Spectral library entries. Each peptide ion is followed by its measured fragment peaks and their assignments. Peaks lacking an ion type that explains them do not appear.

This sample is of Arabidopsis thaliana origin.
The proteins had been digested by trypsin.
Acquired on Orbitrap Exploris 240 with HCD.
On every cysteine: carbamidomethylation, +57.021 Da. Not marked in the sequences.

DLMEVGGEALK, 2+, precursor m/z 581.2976
129.1028 49 y1-H2O
130.0863 16 y1-NH3
147.1133 34 y1
201.1239 100 a2
229.1192 44 b2
315.1336 9 int. GGEA
360.1615 11 b3
572.7840 18 precursor-NH3^2+
574.3222 33 y6
673.3894 37 y7
802.4370 33 y8
933.4815 24 y9
Assignment confidence: 98%

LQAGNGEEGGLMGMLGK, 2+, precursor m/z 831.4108
129.1025 100 y1-H2O
130.0868 20 y1-NH3
147.1136 56 y1
204.1355 47 y2
225.1243 28 b2-NH3
242.1513 97 b2
313.1899 19 b3
317.2215 23 y3
505.2856 29 y5
524.2437 13 b6-NH3
636.3195 23 y6
863.4537 35 y9
992.4984 29 y10
1121.5482 14 y11
1178.5594 29 y12
1349.6221 16 y14
1420.6669 48 y15
Assignment confidence: 99%